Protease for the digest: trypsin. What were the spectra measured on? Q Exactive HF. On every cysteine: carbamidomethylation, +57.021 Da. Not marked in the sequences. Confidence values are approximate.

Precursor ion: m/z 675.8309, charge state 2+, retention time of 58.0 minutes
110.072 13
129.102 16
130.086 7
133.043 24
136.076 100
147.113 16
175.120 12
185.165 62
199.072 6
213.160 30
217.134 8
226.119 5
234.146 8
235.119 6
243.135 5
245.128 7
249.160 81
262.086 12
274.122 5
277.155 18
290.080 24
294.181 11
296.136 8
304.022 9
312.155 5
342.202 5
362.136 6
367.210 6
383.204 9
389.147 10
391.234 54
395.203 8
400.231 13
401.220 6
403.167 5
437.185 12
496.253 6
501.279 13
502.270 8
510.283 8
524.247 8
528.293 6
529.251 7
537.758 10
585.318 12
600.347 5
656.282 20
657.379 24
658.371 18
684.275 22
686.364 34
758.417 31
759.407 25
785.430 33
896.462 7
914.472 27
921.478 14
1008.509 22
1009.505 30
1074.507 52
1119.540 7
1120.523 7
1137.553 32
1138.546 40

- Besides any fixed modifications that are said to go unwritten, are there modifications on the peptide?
  No, none.

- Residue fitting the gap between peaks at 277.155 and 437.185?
  The peaks are 160.030 apart, matching cysteine (C) with carbamidomethylation with residue mass 160.031.

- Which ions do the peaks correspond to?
  147.11 → y1
294.18 → y2
391.23 → y3
528.29 → y4
585.32 → y5
686.36 → y6
785.43 → y7
914.47 → y8
1074.51 → y9
537.76 → y9(2+)
277.16 → b2
437.19 → b3
129.10 → y1-H2O
130.09 → y1-NH3
510.28 → y4-H2O
896.46 → y8-H2O
249.16 → a2
217.13 → internal-PF-CO
235.12 → internal-HP
245.13 → internal-PF
262.09 → internal-CE-CO
274.12 → internal-LC
290.08 → internal-CE
296.14 → internal-TGH
389.15 → internal-CEV
395.20 → internal-VTGH
403.17 → internal-LCE
110.07 → imm. H
133.04 → imm. C(cam)
136.08 → imm. Y

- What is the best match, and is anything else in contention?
  YLCEVTGHPFK
How sure: very high

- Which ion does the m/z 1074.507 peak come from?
  The peak at m/z 1074.507 belongs to y9, i.e. the last 9 residues (CEVTGHPFK), charge 1+.

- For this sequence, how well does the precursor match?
  With a calculated m/z of 675.8292, the error comes to +2.5 ppm.